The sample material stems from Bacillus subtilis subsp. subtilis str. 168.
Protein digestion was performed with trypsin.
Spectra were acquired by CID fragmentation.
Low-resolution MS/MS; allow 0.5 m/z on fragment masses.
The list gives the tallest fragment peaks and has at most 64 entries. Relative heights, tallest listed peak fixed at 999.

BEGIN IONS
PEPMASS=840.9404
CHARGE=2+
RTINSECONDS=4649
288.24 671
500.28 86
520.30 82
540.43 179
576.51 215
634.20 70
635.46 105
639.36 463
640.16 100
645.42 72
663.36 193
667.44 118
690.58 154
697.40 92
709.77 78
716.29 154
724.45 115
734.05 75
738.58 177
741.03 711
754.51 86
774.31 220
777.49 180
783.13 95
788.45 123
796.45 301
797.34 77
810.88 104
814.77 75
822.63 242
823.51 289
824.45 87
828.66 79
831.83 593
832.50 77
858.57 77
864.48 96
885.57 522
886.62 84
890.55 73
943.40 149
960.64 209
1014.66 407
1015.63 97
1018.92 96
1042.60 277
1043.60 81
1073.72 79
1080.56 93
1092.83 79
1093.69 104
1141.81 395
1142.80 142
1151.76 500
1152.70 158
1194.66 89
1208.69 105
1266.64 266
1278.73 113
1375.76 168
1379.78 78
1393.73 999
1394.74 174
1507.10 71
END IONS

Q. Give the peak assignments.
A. b12 at 1393.73, y12++ at 741.03, y2 at 288.24, precursor-H2O++ at 831.83, y7 at 885.57, y9 at 1151.76, y5 at 639.36, y8 at 1014.66, b10 at 1141.81, b7 at 796.45, b9 at 1042.60, y10 at 1266.64, y9++ at 576.51, y4 at 540.43, y6 at 738.58, b12 isotope at 1394.74, b12-H2O at 1375.76, y9 isotope at 1152.70, y11++ at 690.58, b8 at 943.40, b10 isotope at 1142.80, y13-H2O++ at 788.45, b6 at 667.44, b11 at 1278.73, y8 isotope at 1015.63, b12++ at 697.40, y7 isotope at 886.62, b9 isotope at 1043.60, y11 at 1379.78, b7 isotope at 797.34, y10++ at 634.20

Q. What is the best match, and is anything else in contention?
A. SITLDHEFVVHDIR - 99%